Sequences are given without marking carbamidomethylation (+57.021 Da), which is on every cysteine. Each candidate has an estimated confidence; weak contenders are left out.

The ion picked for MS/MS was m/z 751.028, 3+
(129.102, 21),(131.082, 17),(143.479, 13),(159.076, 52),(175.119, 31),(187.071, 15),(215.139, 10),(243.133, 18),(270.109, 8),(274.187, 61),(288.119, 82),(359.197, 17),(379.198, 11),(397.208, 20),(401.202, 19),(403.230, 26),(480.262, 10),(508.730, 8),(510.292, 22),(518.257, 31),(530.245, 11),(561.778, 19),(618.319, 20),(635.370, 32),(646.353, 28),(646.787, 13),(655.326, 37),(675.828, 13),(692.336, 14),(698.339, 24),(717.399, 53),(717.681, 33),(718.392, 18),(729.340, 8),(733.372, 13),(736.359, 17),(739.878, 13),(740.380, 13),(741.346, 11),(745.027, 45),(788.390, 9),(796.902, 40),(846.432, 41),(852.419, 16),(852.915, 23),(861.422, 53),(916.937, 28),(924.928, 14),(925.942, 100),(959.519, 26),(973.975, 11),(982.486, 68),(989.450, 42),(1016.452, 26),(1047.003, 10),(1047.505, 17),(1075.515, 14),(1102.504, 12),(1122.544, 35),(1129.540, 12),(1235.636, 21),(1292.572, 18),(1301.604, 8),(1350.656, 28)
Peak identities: a2 at 131.082, b2 at 159.076, y1 at 175.119, int(GE) at 187.071, int(EL-28) at 215.139, int(EL) at 243.133, b3-18 at 270.109, y2 at 274.187, b3 at 288.119, y6^2 at 359.197, b4 at 401.202, y3 at 403.230, y8^2 at 480.262, b9^2 at 508.730, y4 at 518.257, b5 at 530.245, y9^2 at 561.778, y10^2 at 618.319, y5 at 646.353, b11^2 at 646.787, y16^3 at 655.326, y11^2 at 675.828, y17^3 at 698.339, y12^2 at 739.878, y12^2 13C at 740.380, precursor-18^3 at 745.027, y13-17^2 at 788.390, y13^2 at 796.902, y7 at 846.432, y14-18^2 at 852.419, y14-17^2 at 852.915, y14^2 at 861.422, y15-18^2 at 916.937, b16^2 at 924.928, y15^2 at 925.942, y8 at 959.519, y16-17^2 at 973.975, y16^2 at 982.486, b17^2 at 989.450, b9 at 1016.452, y17^2 at 1047.003, y17^2 13C at 1047.505, y18^2 at 1075.515, y9 at 1122.544, b10 at 1129.540, y10 at 1235.636, b11 at 1292.572, y11 at 1350.656
First choice: TGELEENKDIM[+31.9898]LEAKDEVR (0.90)
Source protein: Chromosome condensation protein dpy-27 (dpy-27, P48996); Protein's organism: Caenorhabditis elegans; Residues the ladder does not order: none

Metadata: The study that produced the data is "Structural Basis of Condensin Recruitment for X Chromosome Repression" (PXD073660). Organism(s): Caenorhabditis elegans. Experimental condition: treatment: BS3 cross-linking; dose: 0.5 mM BS3; extract: in-gel trypsin digest of cross-linked bands. The digest was prepared with trypsin. Note that the instrument was Orbitrap Ascend.